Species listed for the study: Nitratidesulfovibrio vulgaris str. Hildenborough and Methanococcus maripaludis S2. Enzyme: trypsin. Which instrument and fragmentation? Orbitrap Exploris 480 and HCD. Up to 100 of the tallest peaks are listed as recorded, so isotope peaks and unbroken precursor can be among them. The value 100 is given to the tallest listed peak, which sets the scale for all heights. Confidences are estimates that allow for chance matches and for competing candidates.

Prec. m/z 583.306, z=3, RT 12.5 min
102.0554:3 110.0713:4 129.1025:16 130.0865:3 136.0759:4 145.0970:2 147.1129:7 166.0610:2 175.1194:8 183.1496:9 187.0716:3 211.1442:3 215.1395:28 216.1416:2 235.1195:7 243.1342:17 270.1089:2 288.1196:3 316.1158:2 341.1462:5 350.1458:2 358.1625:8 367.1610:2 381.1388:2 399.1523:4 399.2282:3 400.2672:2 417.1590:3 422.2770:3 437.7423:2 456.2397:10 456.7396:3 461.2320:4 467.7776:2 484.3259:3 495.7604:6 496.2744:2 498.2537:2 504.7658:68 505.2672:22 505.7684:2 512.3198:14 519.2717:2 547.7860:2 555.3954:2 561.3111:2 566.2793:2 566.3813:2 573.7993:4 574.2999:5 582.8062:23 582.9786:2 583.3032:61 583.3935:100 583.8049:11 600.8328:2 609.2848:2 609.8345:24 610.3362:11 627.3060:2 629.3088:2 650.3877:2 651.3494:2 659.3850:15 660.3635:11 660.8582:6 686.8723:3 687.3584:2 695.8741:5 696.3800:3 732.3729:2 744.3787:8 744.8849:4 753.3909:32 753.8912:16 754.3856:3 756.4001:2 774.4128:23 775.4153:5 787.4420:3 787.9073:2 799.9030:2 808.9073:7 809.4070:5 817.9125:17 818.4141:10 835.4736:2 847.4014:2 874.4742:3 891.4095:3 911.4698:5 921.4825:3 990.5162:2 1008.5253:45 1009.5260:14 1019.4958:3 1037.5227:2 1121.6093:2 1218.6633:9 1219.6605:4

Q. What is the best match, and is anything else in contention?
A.
1. IEDATPIPHDGTTPKR	high, 99%

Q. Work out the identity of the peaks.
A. 504.7658 y9^2+, 583.3032 precursor^3+, 1008.5253 y9, 753.3909 y14^2+, 215.1395 a2, 609.8345 y11^2+, 774.4128 y7, 505.2672 y9^2+ 13C, 243.1342 b2, 817.9125 y15^2+, 753.8912 y14^2+ 13C, 659.3850 y6, 1009.5260 y9 13C, 610.3362 y11^2+ 13C, 660.3635 y12^2+, 456.2397 y8^2+, 818.4141 y15^2+ 13C, 1218.6633 y11, 183.1496 internal-PI-CO, 744.3787 y14-H2O^2+, 358.1625 b3, 175.1194 y1, 235.1195 internal-PH, 808.9073 y15-H2O^2+, 495.7604 y9-H2O^2+, 695.8741 y13^2+, 775.4153 y7 13C, 809.4070 y15-H2O^2+ 13C, 911.4698 y8, 1219.6605 y11 13C, 744.8849 y14-H2O^2+ 13C, 110.0713 imm(H), 288.1196 internal-DAT, 686.8723 y13-H2O^2+, 211.1442 internal-PI, 187.0716 internal-DA, 102.0554 imm(E), 456.7396 y8^2+ 13C, 696.3800 y13^2+ 13C, 561.3111 y10^2+, 350.1458 internal-PHD, 651.3494 y12-H2O^2+, 316.1158 internal-EDA, 687.3584 y13-NH3^2+, 505.7684 y9^2+ 13C2, 270.1089 internal-DAT-H2O, 1121.6093 y10, 609.2848 b6-H2O, 756.4001 y7-H2O, 627.3060 b6, 990.5162 y9-H2O, 400.2672 y3, 216.1416 a2 13C, 600.8328 y11-H2O^2+

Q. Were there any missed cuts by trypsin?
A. The count is 1, after K15.

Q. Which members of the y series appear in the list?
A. y1, y3, y6, y7, y8, y9, y10, y11, y12, y13, y14 and y15.

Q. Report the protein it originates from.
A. Small ribosomal subunit protein uS11 (rps11, Q6LXM9, Methanococcus maripaludis), residues 106 to 121.